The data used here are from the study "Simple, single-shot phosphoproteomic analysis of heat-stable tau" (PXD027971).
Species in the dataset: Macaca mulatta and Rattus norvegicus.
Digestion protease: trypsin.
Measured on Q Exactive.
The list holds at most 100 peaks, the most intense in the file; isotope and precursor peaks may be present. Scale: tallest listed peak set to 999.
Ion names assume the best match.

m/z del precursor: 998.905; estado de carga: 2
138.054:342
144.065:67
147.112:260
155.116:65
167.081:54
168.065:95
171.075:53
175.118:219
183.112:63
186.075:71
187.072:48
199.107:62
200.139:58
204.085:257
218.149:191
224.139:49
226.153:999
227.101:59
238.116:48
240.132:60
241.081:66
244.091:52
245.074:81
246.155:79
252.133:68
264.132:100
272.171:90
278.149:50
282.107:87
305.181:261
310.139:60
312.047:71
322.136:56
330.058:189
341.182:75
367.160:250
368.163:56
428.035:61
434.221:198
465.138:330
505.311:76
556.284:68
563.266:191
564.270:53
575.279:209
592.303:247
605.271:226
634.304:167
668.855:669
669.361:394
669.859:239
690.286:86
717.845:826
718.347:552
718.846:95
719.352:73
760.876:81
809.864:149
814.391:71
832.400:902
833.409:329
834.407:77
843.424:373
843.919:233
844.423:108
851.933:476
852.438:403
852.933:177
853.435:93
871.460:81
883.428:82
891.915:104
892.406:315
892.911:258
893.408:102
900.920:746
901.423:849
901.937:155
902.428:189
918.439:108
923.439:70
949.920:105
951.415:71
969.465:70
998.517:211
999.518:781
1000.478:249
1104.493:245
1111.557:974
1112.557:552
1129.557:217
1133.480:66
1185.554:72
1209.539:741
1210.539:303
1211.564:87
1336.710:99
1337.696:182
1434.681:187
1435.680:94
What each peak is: 147.112: y1 | 183.112: b2-H3PO4 | 199.107: int. PT | 200.139: y2-H2O | 218.149: y2 | 226.153: int. PK | 305.181: y3 | 341.182: int. DPK | 434.221: y4 | 465.138: b4-H3PO4 | 556.284: y11-H3PO4^2 | 563.266: y5 | 564.270: y5+i | 605.271: y11^2 | 634.304: y6 | 668.855: y13-H3PO4^2 | 669.361: y13-H3PO4^2+i | 669.859: y13-H3PO4^2+2i | 690.286: b6-H3PO4 | 717.845: y13^2 | 718.347: y13^2+i | 718.846: y13^2+2i | 719.352: y13^2+3i | 809.864: y15-H3PO4^2 | 814.391: y8-H2O | 832.400: y8 | 833.409: y8+i | 834.407: y8+2i | 1111.557: y11-H3PO4 | 1112.557: y11-H3PO4+i | 1209.539: y11 | 1210.539: y11+i | 1336.710: y13-H3PO4 | 1434.681: y13 | 1435.680: y13+i
Top hit: S(ph)LS(ph)DPKPLS(ph)PTAEESAK (0.95)
Chemical formula: C75H128N19O38P3; Share of listed intensity explained: 50%; Bonds covered: 9 of 16; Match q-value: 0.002; Order taken from the database: S1-D4, P5-K6, P7-S9, P10-T11